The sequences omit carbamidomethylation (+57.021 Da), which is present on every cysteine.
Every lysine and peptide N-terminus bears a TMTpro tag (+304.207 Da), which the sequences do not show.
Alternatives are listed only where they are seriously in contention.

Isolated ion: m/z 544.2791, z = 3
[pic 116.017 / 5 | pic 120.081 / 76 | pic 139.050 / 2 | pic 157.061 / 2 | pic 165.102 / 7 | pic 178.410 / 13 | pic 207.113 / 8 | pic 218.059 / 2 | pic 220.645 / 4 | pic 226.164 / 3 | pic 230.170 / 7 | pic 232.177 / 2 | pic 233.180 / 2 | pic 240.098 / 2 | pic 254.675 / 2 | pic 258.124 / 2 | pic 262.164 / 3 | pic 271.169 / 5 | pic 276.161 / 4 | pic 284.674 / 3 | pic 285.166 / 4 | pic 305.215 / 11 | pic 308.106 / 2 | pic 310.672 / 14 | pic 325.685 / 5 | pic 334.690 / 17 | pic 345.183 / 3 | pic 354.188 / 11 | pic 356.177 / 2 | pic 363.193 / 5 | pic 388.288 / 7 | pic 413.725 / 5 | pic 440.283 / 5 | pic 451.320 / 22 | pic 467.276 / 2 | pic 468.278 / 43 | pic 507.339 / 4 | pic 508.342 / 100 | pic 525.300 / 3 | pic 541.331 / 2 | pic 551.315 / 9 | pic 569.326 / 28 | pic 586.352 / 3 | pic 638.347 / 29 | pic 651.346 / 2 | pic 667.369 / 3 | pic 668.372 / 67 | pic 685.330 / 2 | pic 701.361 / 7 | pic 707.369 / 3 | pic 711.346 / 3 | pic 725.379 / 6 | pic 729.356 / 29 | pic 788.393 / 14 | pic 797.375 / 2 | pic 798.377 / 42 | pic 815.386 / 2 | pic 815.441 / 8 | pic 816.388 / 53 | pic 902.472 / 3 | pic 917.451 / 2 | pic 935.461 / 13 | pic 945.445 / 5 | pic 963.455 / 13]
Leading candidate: YTCSFCGK, probability 0.99
PTMs: only the fixed ones
Error: +0.9 ppm
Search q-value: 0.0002
Explained peaks: 451.320 -> y1, 226.164 -> y1²⁺, 508.342 -> y2, 254.675 -> y2²⁺, 668.372 -> y3, 334.690 -> y3²⁺, 815.441 -> y4, 902.472 -> y5, 468.278 -> b1, 569.326 -> b2, 729.356 -> b3, 816.388 -> b4, 963.455 -> b5, 651.346 -> y3-NH3, 551.315 -> b2-H2O, 711.346 -> b3-H2O, 798.377 -> b4-H2O, 945.445 -> b5-H2O, 440.283 -> a1, 541.331 -> a2, 701.361 -> a3, 788.393 -> a4, 935.461 -> a5, 218.059 -> int CG, 308.106 -> int FC, 120.081 -> immonium F, 305.215 -> intact tag

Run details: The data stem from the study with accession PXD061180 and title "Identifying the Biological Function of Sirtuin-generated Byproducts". Sampled organism(s): Homo sapiens. Sample conditions: strain: HCT116; material: cell lysate; extract: soluble fraction after 48-58 °C heat gradient; multiplexed treatments: water control, O-acetyl-ADP-ribose, ADP-ribose, nicotinamide, NAD, AMP (1 mM each). The sample was digested using trypsin. Fragmentation was carried out by HCD, with Orbitrap Fusion Lumos as the instrument.